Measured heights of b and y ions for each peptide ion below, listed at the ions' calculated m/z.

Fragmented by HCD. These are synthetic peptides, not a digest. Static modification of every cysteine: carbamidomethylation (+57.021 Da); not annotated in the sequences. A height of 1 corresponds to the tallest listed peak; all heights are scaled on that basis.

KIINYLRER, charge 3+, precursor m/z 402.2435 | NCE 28
• 175.119|0.04 = y1+
• 425.730|0.07 = y6++
• 482.272|0.81 = y7++
• 538.814|1.00 = y8++

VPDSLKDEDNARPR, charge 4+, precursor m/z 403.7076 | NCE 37
• 175.119|1.00 = y1+
• 197.128|0.13 = b2+
• 250.159|0.43 = y4++
• 272.172|0.52 = y2+
• 307.180|0.57 = y5++
• 364.694|0.17 = y6++
• 429.215|0.57 = y7++
• 434.225|0.18 = y11+++
• 486.728|0.78 = y8++
• 499.310|0.09 = y4+
• 550.776|0.61 = y9++
• 607.318|0.17 = y10++
• 613.353|0.18 = y5+
• 650.834|0.33 = y11++
• 708.347|0.24 = y12++
• 857.422|0.12 = y7+
• 972.449|0.05 = y8+

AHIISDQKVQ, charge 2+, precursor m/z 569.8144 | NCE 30
• 147.076|0.14 = y1+
• 209.103|1.00 = b2+
• 246.145|0.11 = y2+
• 322.187|0.73 = b3+
• 374.240|0.07 = y3+
• 435.271|0.13 = b4+
• 496.780|0.11 = b9++
• 502.298|0.09 = y4+
• 534.296|0.13 = y9++
• 637.330|0.08 = b6+
• 704.357|0.17 = y6+
• 765.389|0.11 = b7+
• 817.441|0.34 = y7+
• 893.484|0.09 = b8+
• 930.525|0.29 = y8+
• 992.552|0.05 = b9+

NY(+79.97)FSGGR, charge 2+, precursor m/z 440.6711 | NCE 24
• 175.119|0.03 = y1+
• 232.140|0.04 = y2+
• 289.162|0.23 = y3+
• 358.080|0.59 = b2+
• 376.194|0.53 = y4+
• 383.650|0.01 = y6++
• 505.148|0.10 = b3+
• 523.262|1.00 = y5+
• 592.180|0.02 = b4+
• 766.292|0.34 = y6+

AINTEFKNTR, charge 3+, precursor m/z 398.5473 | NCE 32
• 175.119|0.46 = y1+
• 185.128|0.14 = b2+
• 259.656|0.04 = y4++
• 276.167|0.19 = y2+
• 333.190|0.19 = y5++
• 390.210|0.60 = y3+
• 397.711|0.05 = y6++
• 448.235|0.33 = y7++
• 505.257|0.33 = y8++
• 518.305|0.58 = y4+
• 561.799|0.03 = y9++
• 665.373|1.00 = y5+
• 794.416|0.66 = y6+
• 895.463|0.17 = y7+
• 1009.506|0.04 = y8+

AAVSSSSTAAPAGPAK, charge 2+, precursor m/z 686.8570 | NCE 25
• 143.081|0.13 = b2+
• 147.113|0.03 = y1+
• 242.150|0.41 = b3+
• 315.203|0.08 = y3+
• 329.182|0.29 = b4+
• 372.224|0.11 = y4+
• 416.214|0.10 = b5+
• 443.261|0.03 = y5+
• 479.254|0.01 = y11++
• 503.246|0.10 = b6+
• 522.770|0.02 = y12++
• 540.314|1.00 = y6+
• 566.286|0.10 = y13++
• 590.278|0.06 = b7+
• 611.351|0.60 = y7+
• 615.820|0.23 = y14++
• 651.338|0.04 = y15++
• 682.388|0.49 = y8+
• 691.326|0.08 = b8+
• 762.363|0.09 = b9+
• 783.436|0.40 = y9+
• 833.400|0.15 = b10+
• 870.468|0.46 = y10+
• 957.500|0.43 = y11+
• 1001.490|0.01 = b12+
• 1044.532|0.36 = y12+
• 1131.564|0.54 = y13+
• 1230.632|0.03 = y14+